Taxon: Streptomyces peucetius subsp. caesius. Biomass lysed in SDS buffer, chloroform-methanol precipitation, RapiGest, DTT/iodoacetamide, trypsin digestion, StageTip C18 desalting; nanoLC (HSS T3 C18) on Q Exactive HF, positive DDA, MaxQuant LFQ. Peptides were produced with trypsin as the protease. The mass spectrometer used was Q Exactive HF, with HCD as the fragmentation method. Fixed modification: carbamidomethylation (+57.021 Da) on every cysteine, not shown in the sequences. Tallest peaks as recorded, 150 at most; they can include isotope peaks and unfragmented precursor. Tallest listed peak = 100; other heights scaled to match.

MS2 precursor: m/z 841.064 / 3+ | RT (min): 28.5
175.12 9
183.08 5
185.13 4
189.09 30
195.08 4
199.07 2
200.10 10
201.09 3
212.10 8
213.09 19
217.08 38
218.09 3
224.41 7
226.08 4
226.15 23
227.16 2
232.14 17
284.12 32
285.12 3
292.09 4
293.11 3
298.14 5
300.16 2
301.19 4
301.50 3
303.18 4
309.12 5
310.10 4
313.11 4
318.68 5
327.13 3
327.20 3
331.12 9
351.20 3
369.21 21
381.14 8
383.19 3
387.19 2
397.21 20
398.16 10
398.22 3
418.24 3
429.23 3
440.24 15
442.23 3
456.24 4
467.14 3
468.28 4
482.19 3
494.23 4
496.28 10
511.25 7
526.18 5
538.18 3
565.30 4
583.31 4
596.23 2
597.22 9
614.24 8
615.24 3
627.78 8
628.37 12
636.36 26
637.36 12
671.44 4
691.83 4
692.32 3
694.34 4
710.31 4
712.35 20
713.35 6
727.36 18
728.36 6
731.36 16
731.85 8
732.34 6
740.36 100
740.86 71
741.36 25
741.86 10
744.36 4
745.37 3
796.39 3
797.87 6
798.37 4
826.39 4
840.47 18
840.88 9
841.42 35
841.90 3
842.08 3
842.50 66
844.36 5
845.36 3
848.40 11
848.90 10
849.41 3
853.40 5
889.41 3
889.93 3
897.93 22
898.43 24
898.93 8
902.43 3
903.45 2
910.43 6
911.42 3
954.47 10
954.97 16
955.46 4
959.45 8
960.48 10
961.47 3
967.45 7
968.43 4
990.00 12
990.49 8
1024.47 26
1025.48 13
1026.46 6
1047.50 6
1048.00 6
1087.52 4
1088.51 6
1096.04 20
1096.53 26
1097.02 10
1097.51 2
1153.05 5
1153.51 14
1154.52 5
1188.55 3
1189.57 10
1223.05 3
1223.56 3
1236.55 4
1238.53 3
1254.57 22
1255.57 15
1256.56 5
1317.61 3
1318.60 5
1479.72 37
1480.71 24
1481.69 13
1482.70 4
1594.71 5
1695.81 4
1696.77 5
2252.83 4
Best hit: SENPDAIVTDPKTEGGGGCPVAHGR
Confidence in the match: secure
PTMs: only the fixed ones
Molecular formula: C103H165N33O39S
Bond coverage: 21 of 24
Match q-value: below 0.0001
Order not fixed by the main ion series: S1-E2, P20-V21, A22-H23
Peak assignments: 175.12 = y1 | 185.13 = int AI | 189.09 = a2 | 199.07 = b2-H2O | 212.10 = int NP | 213.09 = int PD | 217.08 = b2 | 218.09 = b2 M+1 | 226.15 = int PK | 227.16 = int PK M+1 | 232.14 = y2 | 284.12 = int PDA | 300.16 = int DAI | 313.11 = b3-H2O | 318.68 = y6²⁺ | 327.13 = int NPD | 327.20 = int PKT | 331.12 = b3 | 397.21 = int PDAI | 398.22 = int PDAI M+1 | 429.23 = int IVTD | 440.24 = y4 | 456.24 = int PKTE | 496.28 = int PDAIV | 526.18 = b5-NH3 | 596.23 = b6-H2O | 597.22 = b6-NH3 | 614.24 = b6 | 615.24 = b6 M+1 | 627.78 = y13²⁺ | 636.36 = y6 | 637.36 = y6 M+1 | 691.83 = y14²⁺ | 731.36 = y15-H2O²⁺ | 731.85 = y15-NH3²⁺ | 740.36 = y15²⁺ | 740.86 = y15²⁺ M+1 | 741.36 = y15²⁺ M+2 | 741.86 = y15²⁺ M+3 | 796.39 = y7 | 797.87 = y16²⁺ | 798.37 = y16²⁺ M+1 | 826.39 = b8 | 848.40 = y17²⁺ | 848.90 = y17²⁺ M+1 | 853.40 = y8 | 889.41 = y18-NH3²⁺ | 897.93 = y18²⁺ | 898.43 = y18²⁺ M+1 | 898.93 = y18²⁺ M+2 | 910.43 = y9 | 954.47 = y19²⁺ | 954.97 = y19²⁺ M+1 | 967.45 = y10 | 990.00 = y20²⁺ | 1024.47 = y11 | 1025.48 = y11 M+1 | 1047.50 = y21²⁺ | 1048.00 = y21²⁺ M+1 | 1087.52 = y22-NH3²⁺ | 1096.04 = y22²⁺ | 1096.53 = y22²⁺ M+1 | 1153.05 = y23²⁺ | 1153.51 = y12 | 1154.52 = y12 M+1 | 1236.55 = y13-H2O | 1254.57 = y13 | 1255.57 = y13 M+1 | 1479.72 = y15 | 1480.71 = y15 M+1 | 1695.81 = y17